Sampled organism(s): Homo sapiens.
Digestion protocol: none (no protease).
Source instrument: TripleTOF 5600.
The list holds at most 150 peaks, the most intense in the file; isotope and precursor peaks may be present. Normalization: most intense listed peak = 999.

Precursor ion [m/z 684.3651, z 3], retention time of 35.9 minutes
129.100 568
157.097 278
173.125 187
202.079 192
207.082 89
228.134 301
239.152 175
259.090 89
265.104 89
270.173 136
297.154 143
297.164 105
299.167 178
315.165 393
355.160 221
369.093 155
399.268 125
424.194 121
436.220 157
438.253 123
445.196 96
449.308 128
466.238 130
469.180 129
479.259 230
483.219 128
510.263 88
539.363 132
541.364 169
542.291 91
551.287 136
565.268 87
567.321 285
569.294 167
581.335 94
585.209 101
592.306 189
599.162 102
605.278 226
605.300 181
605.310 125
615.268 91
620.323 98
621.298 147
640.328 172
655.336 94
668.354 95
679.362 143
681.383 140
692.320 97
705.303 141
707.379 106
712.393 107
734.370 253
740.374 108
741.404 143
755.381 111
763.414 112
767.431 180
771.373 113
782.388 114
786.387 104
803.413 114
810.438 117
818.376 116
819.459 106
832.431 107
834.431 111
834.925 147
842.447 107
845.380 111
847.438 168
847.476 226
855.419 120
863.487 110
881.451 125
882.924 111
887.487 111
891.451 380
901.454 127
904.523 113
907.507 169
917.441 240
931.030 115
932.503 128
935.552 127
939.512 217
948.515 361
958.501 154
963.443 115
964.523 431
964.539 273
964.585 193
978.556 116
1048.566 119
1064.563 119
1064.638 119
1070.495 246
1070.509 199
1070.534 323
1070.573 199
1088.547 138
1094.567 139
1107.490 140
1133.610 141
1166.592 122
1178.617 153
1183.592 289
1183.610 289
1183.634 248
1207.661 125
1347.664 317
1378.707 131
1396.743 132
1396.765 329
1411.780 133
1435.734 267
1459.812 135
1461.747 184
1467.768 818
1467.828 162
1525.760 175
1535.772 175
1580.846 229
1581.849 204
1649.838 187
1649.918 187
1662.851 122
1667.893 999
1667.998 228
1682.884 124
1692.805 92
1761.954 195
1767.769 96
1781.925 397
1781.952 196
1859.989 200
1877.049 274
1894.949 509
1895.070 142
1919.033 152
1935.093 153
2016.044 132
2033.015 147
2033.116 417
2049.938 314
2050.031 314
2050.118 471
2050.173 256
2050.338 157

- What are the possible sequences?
  GVLNSLANVLSQHLNQKDT
Confidence: 99%
Runners-up: none close

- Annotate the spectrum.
  129.10  a2
157.10  b2
270.17  b3
297.15  LNS-H2O internal
299.17  LAN internal
315.17  LNS internal
466.24  LSQH internal
567.32  b6-NH3
592.31  y10++
605.28  y5
734.37  y13++
782.39  y14-NH3++
834.43  y15++
834.93  y15++ iso1
855.42  y7
882.92  y16-NH3++
891.45  y16++
939.51  y17-NH3++
964.54  b10-NH3
1070.53  y9
1166.59  y10-NH3
1178.62  b12-H2O
1183.61  y10
1378.71  y12-H2O
1396.74  y12
1467.77  y13
1580.85  y14
1581.85  y14 iso1
1649.84  y15-H2O
1667.89  y15
1781.93  y16
1877.05  y17-H2O
1894.95  y17

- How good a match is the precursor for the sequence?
  Calculated m/z 684.3675 implies an error of -3.5 ppm.

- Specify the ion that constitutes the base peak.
  m/z 1667.893 = y15; the last 15 residues (SLANVLSQHLNQKDT), charge 1+.